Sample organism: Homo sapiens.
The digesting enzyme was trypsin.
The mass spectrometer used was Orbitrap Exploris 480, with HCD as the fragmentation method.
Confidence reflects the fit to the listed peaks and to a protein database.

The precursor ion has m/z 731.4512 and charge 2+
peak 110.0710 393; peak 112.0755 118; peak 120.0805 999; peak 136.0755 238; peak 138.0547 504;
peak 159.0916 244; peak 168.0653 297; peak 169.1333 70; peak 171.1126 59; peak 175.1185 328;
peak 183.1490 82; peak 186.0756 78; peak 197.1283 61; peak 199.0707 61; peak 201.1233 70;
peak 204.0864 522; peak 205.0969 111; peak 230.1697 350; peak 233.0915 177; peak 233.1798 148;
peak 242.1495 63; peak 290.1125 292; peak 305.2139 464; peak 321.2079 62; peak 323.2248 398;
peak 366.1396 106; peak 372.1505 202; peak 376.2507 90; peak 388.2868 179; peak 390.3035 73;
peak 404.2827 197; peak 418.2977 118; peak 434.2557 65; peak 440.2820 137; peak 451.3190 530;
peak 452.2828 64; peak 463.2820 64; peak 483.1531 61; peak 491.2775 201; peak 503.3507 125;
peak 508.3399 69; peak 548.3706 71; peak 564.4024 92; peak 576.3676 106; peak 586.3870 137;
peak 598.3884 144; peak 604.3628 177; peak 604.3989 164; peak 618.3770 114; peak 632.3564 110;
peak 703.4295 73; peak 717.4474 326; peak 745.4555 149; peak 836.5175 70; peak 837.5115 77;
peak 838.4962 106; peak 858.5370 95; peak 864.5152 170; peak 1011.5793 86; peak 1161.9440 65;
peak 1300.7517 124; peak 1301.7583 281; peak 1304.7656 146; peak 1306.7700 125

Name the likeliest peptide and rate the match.
1. [TMTpro]-GEILFFK[TMTpro], 0.95

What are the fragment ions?
451.3190 is y1 | 598.3884 is y2 | 745.4555 is y3 | 858.5370 is y4 | 491.2775 is b2 | 604.3628 is b3 | 717.4474 is b4 | 864.5152 is b5 | 1011.5793 is b6 | 463.2820 is a2 | 576.3676 is a3 | 836.5175 is a5 | 120.0805 is imm. F | 305.2139 is whole tag

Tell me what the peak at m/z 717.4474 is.
The ion at m/z 717.4474 is b4, corresponding to the first 4 residues (GEIL), charge 1+.